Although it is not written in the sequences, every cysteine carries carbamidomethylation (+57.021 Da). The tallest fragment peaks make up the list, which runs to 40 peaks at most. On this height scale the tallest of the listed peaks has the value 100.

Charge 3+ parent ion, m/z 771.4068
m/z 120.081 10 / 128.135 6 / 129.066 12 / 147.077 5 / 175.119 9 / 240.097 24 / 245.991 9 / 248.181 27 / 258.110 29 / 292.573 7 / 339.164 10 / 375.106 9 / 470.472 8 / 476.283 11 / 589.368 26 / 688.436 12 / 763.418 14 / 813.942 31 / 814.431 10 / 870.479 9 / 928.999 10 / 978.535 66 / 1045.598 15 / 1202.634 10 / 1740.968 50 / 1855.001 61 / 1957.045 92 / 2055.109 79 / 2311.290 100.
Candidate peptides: unidentified
Precursor neutral mass: 2311.199 Da

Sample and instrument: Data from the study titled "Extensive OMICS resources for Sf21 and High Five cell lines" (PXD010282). Species in the dataset: Spodoptera frugiperda and Trichoplusia ni. Experimental condition: strain: High Five; material: cells; extract: tryptic peptides, high pH reversed-phase prefractionated; method: MaxQuant Andromeda peak list, HCD FTMS. Digested with trypsin. Peaks come from MaxQuant's processed lists, in which most multiply charged fragments are given as 1+.